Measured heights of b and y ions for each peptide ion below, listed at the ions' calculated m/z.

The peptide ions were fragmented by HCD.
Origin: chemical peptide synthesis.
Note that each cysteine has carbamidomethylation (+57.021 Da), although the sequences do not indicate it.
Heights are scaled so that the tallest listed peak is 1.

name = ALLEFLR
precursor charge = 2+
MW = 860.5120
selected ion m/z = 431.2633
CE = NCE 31
677.40;1.00 <y5+>
564.31;0.54 <y4+>
435.27;0.32 <y3+>
185.13;0.27 <b2+>
175.12;0.11 <y1+>
288.20;0.03 <y2+>
790.48;0.03 <y6+>
298.21;0.02 <b3+>
339.20;0.02 <y5++>

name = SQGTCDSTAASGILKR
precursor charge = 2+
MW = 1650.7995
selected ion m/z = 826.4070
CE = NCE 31
1003.59;1.00 <y10+>
216.10;0.87 <b2+>
815.51;0.86 <y8+>
1436.72;0.83 <y14+>
1118.62;0.82 <y11+>
1278.65;0.79 <y12+>
744.47;0.78 <y7+>
916.56;0.75 <y9+>
175.12;0.69 <y1+>
673.44;0.65 <y6+>
718.86;0.59 <y14++>
416.30;0.43 <y3+>
586.40;0.41 <y5+>
273.12;0.31 <b3+>
303.21;0.28 <y2+>
639.83;0.24 <y12++>
1379.69;0.20 <y13+>
374.17;0.18 <b4+>
649.22;0.16 <b6+>
690.35;0.16 <y13++>
529.38;0.09 <y4+>
782.89;0.09 <y15++>
502.30;0.07 <y10++>
534.20;0.07 <b5+>
837.30;0.05 <b8+>
559.81;0.04 <y11++>

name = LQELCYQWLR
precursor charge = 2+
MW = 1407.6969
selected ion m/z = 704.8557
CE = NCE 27
1167.56;1.00 <y8+>
925.43;0.53 <y6+>
242.15;0.52 <b2+>
1038.52;0.45 <y7+>
371.19;0.34 <b3+>
765.40;0.26 <y5+>
474.28;0.17 <y3+>
602.34;0.14 <y4+>
175.12;0.10 <y1+>
288.20;0.09 <y2+>
484.28;0.07 <b4+>
648.31;0.07 <y9++>
463.22;0.03 <y6++>
519.76;0.02 <y7++>
644.31;0.02 <b5+>
807.37;0.02 <b6+>
935.43;0.02 <b7+>
1295.62;0.02 <y9+>
584.28;0.01 <y8++>
1121.51;0.01 <b8+>

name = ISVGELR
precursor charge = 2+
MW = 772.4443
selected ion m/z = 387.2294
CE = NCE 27
660.37;1.00 <y6+>
573.34;0.63 <y5+>
474.27;0.38 <y4+>
201.12;0.18 <b2+>
288.20;0.15 <y2+>
175.12;0.06 <y1+>
287.17;0.04 <y5++>
417.25;0.03 <y3+>

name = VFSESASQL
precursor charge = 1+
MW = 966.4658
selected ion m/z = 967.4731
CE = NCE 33
247.14;1.00 <b2+>
334.18;0.62 <b3+>
260.16;0.36 <y2+>
347.19;0.33 <y3+>
463.22;0.22 <b4+>
621.29;0.20 <b6+>
550.25;0.13 <b5+>
708.32;0.08 <b7+>
132.10;0.03 <y1+>
634.30;0.03 <y6+>
836.38;0.03 <b8+>

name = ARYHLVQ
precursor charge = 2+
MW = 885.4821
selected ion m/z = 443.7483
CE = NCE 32
528.27;1.00 <b4+>
147.08;0.42 <y1+>
641.35;0.42 <b5+>
321.18;0.26 <b5++>
264.64;0.24 <b4++>
246.14;0.15 <y2+>
740.42;0.13 <b6+>
370.71;0.04 <b6++>
228.15;0.03 <b2+>
391.21;0.02 <b3+>
408.23;0.01 <y6++>

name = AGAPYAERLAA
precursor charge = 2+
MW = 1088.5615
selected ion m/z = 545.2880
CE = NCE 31
445.74;1.00 <y8++>
630.36;0.20 <y6+>
890.47;0.17 <y8+>
793.42;0.14 <y7+>
200.10;0.06 <b3+>
481.26;0.06 <y9++>
129.07;0.05 <b2+>
559.32;0.05 <y5+>
161.09;0.02 <y2+>
430.28;0.02 <y4+>
465.25;0.02 <b9++>
297.16;0.01 <b4+>

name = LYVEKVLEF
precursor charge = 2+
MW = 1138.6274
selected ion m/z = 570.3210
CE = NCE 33
277.15;1.00 <b2+>
863.49;0.77 <y7+>
166.09;0.70 <y1+>
764.42;0.46 <y6+>
732.43;0.37 <b6+>
635.38;0.31 <y5+>
1026.55;0.17 <y8+>
845.51;0.16 <b7+>
376.22;0.10 <b3+>
505.27;0.10 <b4+>
974.56;0.09 <b8+>
295.13;0.07 <y2+>
633.36;0.07 <b5+>
408.21;0.05 <y3+>
507.28;0.04 <y4+>
432.25;0.03 <y7++>

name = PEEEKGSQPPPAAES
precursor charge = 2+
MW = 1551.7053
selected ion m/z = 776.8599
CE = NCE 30
668.33;1.00 <y7+>
885.39;0.64 <b8+>
571.27;0.42 <y6+>
474.22;0.19 <y5+>
659.82;0.19 <b13++>
624.30;0.18 <b12++>
724.34;0.15 <b14++>
227.10;0.14 <b2+>
982.45;0.14 <b9+>
540.25;0.12 <b10++>
485.19;0.11 <b4+>
613.28;0.10 <b5+>
356.15;0.09 <b3+>
491.73;0.07 <b9++>
588.78;0.07 <b11++>
1079.50;0.07 <b10+>
757.34;0.06 <b7+>
1318.63;0.05 <b13+>
1247.59;0.04 <b12+>
1326.62;0.04 <y13+>
235.09;0.03 <y2+>
306.13;0.03 <y3+>
670.30;0.02 <b6+>
1068.53;0.02 <y11+>
796.38;0.01 <y8+>
940.44;0.01 <y10+>
1197.57;0.01 <y12+>

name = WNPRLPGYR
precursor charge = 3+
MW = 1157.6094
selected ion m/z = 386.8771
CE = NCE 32
429.75;1.00 <y7++>
486.77;0.66 <y8++>
492.26;0.44 <y4+>
175.12;0.30 <y1+>
605.34;0.19 <y5+>
395.20;0.10 <y3+>
246.63;0.06 <y4++>
381.22;0.06 <y6++>
301.13;0.02 <b2+>
338.18;0.02 <y2+>

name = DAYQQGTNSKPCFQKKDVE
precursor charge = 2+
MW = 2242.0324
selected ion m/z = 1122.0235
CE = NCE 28
1048.50;1.00 <b18++>
998.96;0.70 <b17++>
1150.56;0.66 <y9+>
941.45;0.61 <b16++>
1064.51;0.46 <y18++>
490.25;0.35 <y4+>
1028.99;0.23 <y17++>
618.35;0.18 <y5+>
478.19;0.16 <b4+>
606.25;0.16 <b5+>
947.46;0.16 <y16++>
1093.49;0.16 <b10+>
350.13;0.14 <b3+>
883.43;0.13 <y15++>
965.40;0.12 <b9+>
746.40;0.07 <y6+>
819.40;0.07 <y14++>
663.27;0.06 <b6+>
764.32;0.05 <b7+>
893.47;0.05 <y7+>
1278.65;0.05 <y10+>
1365.68;0.05 <y11+>
878.36;0.04 <b8+>
187.07;0.02 <b2+>
1479.73;0.02 <y12+>

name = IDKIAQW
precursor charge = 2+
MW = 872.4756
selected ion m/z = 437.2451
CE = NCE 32
205.10;1.00 <y1+>
760.40;0.78 <y6+>
357.21;0.64 <b3+>
645.37;0.30 <y5+>
470.30;0.25 <b4+>
541.33;0.20 <b5+>
229.12;0.16 <b2+>
333.16;0.14 <y2+>
404.19;0.09 <y3+>